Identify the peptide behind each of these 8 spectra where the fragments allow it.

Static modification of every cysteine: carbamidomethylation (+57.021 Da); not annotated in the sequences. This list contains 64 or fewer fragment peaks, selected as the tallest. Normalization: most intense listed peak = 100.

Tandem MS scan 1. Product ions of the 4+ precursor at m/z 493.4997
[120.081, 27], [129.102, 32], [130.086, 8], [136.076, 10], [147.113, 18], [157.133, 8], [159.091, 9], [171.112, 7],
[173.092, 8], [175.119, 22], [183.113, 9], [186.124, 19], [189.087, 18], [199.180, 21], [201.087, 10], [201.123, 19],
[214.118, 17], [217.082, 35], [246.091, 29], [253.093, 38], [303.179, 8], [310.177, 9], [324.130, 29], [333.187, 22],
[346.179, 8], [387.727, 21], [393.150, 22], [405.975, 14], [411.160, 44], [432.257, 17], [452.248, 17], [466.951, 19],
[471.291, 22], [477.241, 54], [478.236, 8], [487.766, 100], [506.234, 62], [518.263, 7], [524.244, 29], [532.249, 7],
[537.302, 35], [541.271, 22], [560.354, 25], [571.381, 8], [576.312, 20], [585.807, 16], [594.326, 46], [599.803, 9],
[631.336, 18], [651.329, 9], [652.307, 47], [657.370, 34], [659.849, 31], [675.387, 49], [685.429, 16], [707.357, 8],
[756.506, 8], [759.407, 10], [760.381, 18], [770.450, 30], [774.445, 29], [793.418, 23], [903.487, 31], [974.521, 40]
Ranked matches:
* DHASIQMNVAEVDKVTGR selected as M+1 | strong
Calculated mass: 1968.9687 Da
Assignments:
171.11 → internal VA
173.09 → internal AE-28
175.12 → y(1)
183.11 → internal SI-18
186.12 → internal NV-28
201.09 → internal AE
201.12 → internal SI
214.12 → internal NV
246.09 → internal MN
253.09 → b(2)
324.13 → b(3)
333.19 → y(3)
387.73 → y(7)^2+
393.15 → b(4)-18
411.16 → b(4)
432.26 → y(4)
452.25 → y(8)^2+
487.77 → y(9)^2+
506.23 → b(5)-18
524.24 → b(5)
537.30 → y(10)^2+
560.35 → y(5)
585.81 → y(11)-17^2+
594.33 → y(11)^2+
651.33 → y(12)-17^2+
652.31 → b(6)
657.37 → y(6)-18
659.85 → y(12)^2+
675.39 → y(6)
774.45 → y(7)
903.49 → y(8)
974.52 → y(9)

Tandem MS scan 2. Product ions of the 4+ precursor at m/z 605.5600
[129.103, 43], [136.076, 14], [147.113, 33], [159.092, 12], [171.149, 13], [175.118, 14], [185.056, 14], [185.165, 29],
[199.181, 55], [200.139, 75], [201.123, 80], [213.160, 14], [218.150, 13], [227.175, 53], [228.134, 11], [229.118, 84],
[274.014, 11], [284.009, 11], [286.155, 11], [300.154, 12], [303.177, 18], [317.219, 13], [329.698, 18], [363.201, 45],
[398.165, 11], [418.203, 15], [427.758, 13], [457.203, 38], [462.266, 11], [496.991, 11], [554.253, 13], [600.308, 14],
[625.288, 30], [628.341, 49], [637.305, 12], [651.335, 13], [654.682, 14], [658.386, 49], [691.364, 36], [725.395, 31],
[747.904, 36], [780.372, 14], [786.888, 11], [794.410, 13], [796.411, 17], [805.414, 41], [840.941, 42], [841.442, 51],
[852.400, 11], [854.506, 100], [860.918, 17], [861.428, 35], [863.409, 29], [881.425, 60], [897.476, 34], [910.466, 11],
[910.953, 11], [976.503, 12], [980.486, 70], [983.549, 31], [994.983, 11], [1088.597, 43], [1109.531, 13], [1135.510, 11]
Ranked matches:
* N[Deamidated]IDNPALADIYTEHAHQVVVAK | weak
* NIDNPALADIYTEHAHQVVVAK selected as M+1 | very weak
* NIDN[Deamidated]PALADIYTEHAHQVVVAK | very weak
Assignments, assuming the first:
129.10 → y(1)-18
136.08 → imm Y
147.11 → y(1)
200.14 → y(2)-18
201.12 → a(2)
218.15 → y(2)
229.12 → b(2)
300.15 → internal LAD
317.22 → y(3)
398.17 → internal DNPA
654.68 → y(18)^3+
691.36 → y(12)^2+
747.90 → y(13)^2+
796.41 → y(14)-18^2+
805.41 → y(14)^2+
840.94 → y(15)^2+
841.44 → y(15)^2+ isotope
897.48 → y(16)^2+

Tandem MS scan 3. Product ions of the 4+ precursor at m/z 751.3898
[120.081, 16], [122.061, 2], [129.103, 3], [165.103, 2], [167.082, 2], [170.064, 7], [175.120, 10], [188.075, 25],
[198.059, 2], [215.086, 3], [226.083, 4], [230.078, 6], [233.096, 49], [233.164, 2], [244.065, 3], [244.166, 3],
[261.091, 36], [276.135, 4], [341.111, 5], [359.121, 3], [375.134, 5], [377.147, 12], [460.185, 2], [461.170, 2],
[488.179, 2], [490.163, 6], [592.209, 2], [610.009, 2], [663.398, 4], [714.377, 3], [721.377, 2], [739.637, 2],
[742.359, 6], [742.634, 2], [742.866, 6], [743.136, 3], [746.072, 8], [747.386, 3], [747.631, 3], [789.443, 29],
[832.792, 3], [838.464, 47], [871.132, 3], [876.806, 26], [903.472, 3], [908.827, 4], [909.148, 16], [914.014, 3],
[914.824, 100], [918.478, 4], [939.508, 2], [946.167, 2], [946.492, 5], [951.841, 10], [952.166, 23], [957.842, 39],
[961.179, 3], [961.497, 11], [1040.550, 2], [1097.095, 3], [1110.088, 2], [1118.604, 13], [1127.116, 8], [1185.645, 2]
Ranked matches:
* MENDFLPSLELSRREFVFENVKFR | strong
Calculated mass: 3001.5120 Da | Mass error: +6.0 ppm
Assignments:
120.08 → imm F
175.12 → y(1)
230.08 → internal ND
233.10 → a(2)
261.09 → b(2)
341.11 → internal END-18
359.12 → internal END
375.13 → b(3)
377.15 → internal NDF
490.16 → b(4)
663.40 → y(5)
789.44 → y(19)^3+
838.46 → y(20)^3+
876.81 → y(21)^3+
914.01 → y(14)^2+
914.82 → y(22)^3+
939.51 → y(7)
957.84 → y(23)^3+
1118.60 → y(18)-17^2+
1127.12 → y(18)^2+
1185.65 → y(9)

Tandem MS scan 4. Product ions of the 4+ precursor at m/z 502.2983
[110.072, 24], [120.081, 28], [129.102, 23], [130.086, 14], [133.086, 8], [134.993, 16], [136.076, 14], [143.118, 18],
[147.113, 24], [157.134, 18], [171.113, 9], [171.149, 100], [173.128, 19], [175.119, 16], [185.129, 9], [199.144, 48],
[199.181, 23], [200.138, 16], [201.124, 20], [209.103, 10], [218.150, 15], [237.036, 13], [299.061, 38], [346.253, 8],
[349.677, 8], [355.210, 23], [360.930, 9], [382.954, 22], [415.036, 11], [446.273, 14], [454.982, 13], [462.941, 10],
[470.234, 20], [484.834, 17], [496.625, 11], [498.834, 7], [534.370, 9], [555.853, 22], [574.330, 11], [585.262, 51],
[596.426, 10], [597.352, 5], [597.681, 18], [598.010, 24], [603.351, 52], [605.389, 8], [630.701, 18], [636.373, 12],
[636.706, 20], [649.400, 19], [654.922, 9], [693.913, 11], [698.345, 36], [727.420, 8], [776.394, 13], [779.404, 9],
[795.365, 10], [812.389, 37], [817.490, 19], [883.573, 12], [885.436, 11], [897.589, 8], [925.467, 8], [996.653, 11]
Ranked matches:
* VVVLRVKLSSLNLDDHAK | very strong
Calculated mass: 2005.1684 Da | Mass error: -2.1 ppm
Assignments:
110.07 → imm H
129.10 → y(1)-18
130.09 → y(1)-17
147.11 → y(1)
171.15 → a(2)
199.14 → b(2)
200.14 → y(2)-18
201.12 → y(2)-17
209.10 → internal HA
218.15 → y(2)
349.68 → y(6)^2+
355.21 → y(3)
470.23 → y(4)
585.26 → y(5)
603.35 → y(16)^3+
636.37 → y(17)^3+
636.71 → y(17)^3+ isotope
654.92 → b(12)^2+
698.35 → y(6)
795.37 → y(7)-17
812.39 → y(7)
817.49 → b(15)-18^2+
925.47 → y(8)

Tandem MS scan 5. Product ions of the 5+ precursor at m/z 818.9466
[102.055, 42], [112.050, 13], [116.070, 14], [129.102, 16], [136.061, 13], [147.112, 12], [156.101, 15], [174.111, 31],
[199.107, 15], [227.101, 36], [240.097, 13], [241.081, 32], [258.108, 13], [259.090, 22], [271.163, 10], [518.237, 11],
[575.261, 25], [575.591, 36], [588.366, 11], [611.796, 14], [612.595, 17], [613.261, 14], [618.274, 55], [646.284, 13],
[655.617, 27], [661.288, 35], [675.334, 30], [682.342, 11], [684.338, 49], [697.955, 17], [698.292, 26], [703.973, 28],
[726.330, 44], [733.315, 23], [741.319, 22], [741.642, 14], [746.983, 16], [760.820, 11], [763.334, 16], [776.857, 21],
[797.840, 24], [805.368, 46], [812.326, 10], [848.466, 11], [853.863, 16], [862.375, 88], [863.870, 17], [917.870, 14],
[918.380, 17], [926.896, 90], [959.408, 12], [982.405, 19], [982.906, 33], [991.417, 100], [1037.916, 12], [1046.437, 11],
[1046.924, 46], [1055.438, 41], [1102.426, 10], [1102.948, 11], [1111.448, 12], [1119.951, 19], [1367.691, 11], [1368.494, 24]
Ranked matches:
* RLEGTEHRQDNDTGNEEQEEEEDDEEEMEEKLAK | strong
Calculated mass: 4089.7101 Da | Mass error: -3.3 ppm
Assignments:
102.06 → imm E
129.10 → y(1)-18
147.11 → y(1)
240.10 → internal EQ-18
241.08 → internal EE-18
258.11 → internal EQ
259.09 → internal EE
518.24 → b(13)^3+
575.26 → b(15)^3+
575.59 → b(15)^3+ isotope
588.37 → y(5)
611.80 → b(10)^2+
618.27 → b(16)^3+
661.29 → b(17)^3+
703.97 → b(18)^3+
726.33 → b(12)^2+
733.32 → y(12)^2+
746.98 → b(19)^3+
776.86 → b(13)^2+
797.84 → y(13)^2+
805.37 → b(14)^2+
848.47 → y(7)
853.86 → b(15)-17^2+
862.38 → b(15)^2+
917.87 → y(15)-18^2+
918.38 → y(15)-17^2+
926.90 → b(16)^2+
982.41 → y(16)-18^2+
982.91 → b(17)-17^2+
991.42 → b(17)^2+
1046.44 → b(18)-18^2+
1046.92 → y(17)-17^2+
1055.44 → y(17)^2+
1111.45 → y(18)-17^2+
1119.95 → y(18)^2+

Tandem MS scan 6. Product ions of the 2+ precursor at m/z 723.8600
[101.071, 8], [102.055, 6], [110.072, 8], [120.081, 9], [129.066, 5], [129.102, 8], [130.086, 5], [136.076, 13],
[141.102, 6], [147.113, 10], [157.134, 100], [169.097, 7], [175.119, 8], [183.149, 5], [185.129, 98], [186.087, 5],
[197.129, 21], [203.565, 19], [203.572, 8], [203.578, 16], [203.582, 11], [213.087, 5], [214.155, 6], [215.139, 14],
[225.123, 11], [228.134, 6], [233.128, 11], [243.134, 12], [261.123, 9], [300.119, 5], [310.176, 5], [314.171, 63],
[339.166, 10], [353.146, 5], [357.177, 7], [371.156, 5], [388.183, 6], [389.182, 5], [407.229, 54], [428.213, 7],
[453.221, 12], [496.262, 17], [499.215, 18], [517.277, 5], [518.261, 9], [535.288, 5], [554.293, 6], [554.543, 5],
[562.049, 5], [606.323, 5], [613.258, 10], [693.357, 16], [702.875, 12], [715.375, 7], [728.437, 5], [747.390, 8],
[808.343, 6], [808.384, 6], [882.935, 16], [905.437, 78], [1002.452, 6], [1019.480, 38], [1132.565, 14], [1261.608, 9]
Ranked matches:
* AIEINPDSAQPYK selected as M+1 | strong
Calculated mass: 1444.7198 Da
Assignments:
101.07 → imm Q
102.06 → imm E
129.10 → y(1)-18
130.09 → y(1)-17
136.08 → imm Y
147.11 → y(1)
157.13 → a(2)
185.13 → b(2)
213.09 → internal PD
215.14 → internal IE-28
225.12 → internal IE-18
228.13 → internal IN
233.13 → internal PY-28
243.13 → internal IE
261.12 → internal PY
300.12 → internal PDS
310.18 → y(2)
314.17 → b(3)
339.17 → internal EIN-18
357.18 → internal EIN
371.16 → internal PDSA
389.18 → internal QPY
407.23 → y(3)
453.22 → y(8)^2+
499.22 → internal PDSAQ
517.28 → y(4)-18
518.26 → y(4)-17
535.29 → y(4)
606.32 → y(5)
693.36 → y(6)
808.38 → y(7)
905.44 → y(8)
1002.45 → y(9)-17
1019.48 → y(9)
1132.57 → y(10)
1261.61 → y(11)

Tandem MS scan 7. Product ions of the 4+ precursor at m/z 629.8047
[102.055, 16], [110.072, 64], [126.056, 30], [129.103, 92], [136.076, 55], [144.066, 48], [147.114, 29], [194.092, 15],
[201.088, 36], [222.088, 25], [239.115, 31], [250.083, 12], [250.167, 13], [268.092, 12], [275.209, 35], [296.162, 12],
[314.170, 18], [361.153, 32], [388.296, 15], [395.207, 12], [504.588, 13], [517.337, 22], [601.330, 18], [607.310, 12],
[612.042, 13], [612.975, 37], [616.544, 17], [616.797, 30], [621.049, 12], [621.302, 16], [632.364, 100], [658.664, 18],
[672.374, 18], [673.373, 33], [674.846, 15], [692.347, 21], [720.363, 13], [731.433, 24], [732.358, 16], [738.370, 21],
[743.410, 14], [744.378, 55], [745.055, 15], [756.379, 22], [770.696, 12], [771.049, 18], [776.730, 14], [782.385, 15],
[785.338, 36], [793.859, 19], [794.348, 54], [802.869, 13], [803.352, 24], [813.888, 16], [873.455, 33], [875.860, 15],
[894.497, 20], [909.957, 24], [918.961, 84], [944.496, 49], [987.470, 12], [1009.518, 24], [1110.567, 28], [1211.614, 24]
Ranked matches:
* [Acetyl]-ENGVTHPIDYHTTDYVDEIKK | very strong
Calculated mass: 2515.1867 Da | Mass error: +1.2 ppm
Assignments:
102.06 → imm E
110.07 → imm H
129.10 → y(1)-18
136.08 → imm Y
144.07 → a(1)
147.11 → y(1)
239.12 → internal TH
250.17 → y(4)-18^2+
268.09 → b(2)-18
275.21 → y(2)
388.30 → y(3)
395.21 → internal GVTH
504.59 → y(12)^3+
517.34 → y(4)
612.98 → y(15)^3+
632.36 → y(5)
658.66 → y(16)^3+
674.85 → y(11)^2+
692.35 → y(17)^3+
731.43 → y(6)
744.38 → y(19)^3+
756.38 → y(12)^2+
782.39 → y(20)^3+
803.35 → b(14)-17^2+
813.89 → y(13)^2+
894.50 → y(7)
909.96 → y(15)-18^2+
918.96 → y(15)^2+
987.47 → y(16)^2+
1009.52 → y(8)
1110.57 → y(9)
1211.61 → y(10)

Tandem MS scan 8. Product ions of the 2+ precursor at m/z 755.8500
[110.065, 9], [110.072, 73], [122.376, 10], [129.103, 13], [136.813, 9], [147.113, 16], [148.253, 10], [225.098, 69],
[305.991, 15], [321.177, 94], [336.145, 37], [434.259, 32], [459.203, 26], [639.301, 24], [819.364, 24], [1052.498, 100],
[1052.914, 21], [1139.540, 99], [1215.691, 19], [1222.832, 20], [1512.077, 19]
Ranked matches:
* FSHSGSYSSHISSK | strong
Calculated mass: 1509.6848 Da | Mass error: +0.4 ppm
Assignments:
110.07 → imm H
129.10 → y(1)-18
147.11 → y(1)
225.10 → internal SH
321.18 → y(3)
434.26 → y(4)
459.20 → b(4)
1052.50 → y(10)
1139.54 → y(11)

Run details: organism=Homo sapiens. Enzyme used for proteolysis: trypsin. Tandem mass spectra were obtained by HCD.